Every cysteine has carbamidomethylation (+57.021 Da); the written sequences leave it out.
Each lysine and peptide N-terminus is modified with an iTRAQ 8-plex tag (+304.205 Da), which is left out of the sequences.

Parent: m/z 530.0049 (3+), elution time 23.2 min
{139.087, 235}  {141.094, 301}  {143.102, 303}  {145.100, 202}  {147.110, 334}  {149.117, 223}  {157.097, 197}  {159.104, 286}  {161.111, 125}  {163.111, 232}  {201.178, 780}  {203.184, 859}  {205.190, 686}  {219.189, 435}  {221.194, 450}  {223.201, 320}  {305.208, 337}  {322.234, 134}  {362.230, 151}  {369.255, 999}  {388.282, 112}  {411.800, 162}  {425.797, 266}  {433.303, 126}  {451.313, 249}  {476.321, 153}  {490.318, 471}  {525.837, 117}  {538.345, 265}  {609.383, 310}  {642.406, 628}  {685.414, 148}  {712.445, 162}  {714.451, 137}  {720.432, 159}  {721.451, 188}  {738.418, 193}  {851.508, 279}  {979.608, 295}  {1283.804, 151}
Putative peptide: AGNKASK
Probability: 70%
Also possible: AKNGTGK (prob. 20%)
Annotated peaks for the leading candidate: 305.208 [tag ion], 433.303 [y1-H2O], 451.313 [y1], 525.837 [b5^2], 538.345 [y2], 609.383 [y3], 979.608 [b4]

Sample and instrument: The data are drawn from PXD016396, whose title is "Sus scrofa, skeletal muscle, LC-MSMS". The sample originates from Sus scrofa domesticus. Recorded for this sample: run type: fraction series; strain: Duroc x Landrace x Large White crossbred; material: longissimus dorsi skeletal muscle; multiplexed diets: control (1.31% lysine), lysine deficiency (0.83% lysine), lysine rescue, pooled reference; fraction: 12. Proteolysis was carried out with trypsin. Spectra were recorded on Orbitrap Fusion using HCD fragmentation.